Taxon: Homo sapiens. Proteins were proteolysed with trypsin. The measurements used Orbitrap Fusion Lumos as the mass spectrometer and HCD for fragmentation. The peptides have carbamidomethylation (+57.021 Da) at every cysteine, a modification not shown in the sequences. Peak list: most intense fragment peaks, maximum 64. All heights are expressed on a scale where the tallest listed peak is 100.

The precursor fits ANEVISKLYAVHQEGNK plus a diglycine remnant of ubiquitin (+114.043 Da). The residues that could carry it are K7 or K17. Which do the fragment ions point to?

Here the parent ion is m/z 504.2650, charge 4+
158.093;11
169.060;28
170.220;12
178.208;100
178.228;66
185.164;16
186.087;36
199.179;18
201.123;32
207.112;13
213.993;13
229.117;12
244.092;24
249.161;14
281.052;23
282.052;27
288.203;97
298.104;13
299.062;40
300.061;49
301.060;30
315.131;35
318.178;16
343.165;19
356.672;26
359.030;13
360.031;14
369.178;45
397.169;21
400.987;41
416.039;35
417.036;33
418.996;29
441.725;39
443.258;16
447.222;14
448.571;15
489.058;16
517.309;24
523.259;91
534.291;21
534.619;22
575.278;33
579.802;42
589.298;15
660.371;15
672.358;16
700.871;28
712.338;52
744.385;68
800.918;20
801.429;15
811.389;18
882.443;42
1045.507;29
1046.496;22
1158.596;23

The modified site is K7, giving ANEVISK(+114.04)LYAVHQEGNK. The evidence from y9^2+ at 523.259, y10^2+ at 579.802 and y6 at 712.338 fits K7 and not K17.

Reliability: 99%
Annotated peaks: 523.259 y9^2+ | 744.385 y12^2+ | 712.338 y6 | 579.802 y10^2+ | 882.443 y8 | 441.725 y8^2+ | 186.087 b2 | 315.131 b3 | 575.278 y5 | 201.123 internal IS | 1045.507 y9 | 700.871 y11^2+ | 169.060 b2-NH3 | 356.672 y6^2+ | 244.092 internal NE | 1158.596 y10 | 534.291 y13^3+ | 397.169 b4-NH3 | 800.918 y13^2+ | 318.178 y3 | 447.222 y4 | 298.104 b3-NH3 | 229.117 internal EV | 158.093 a2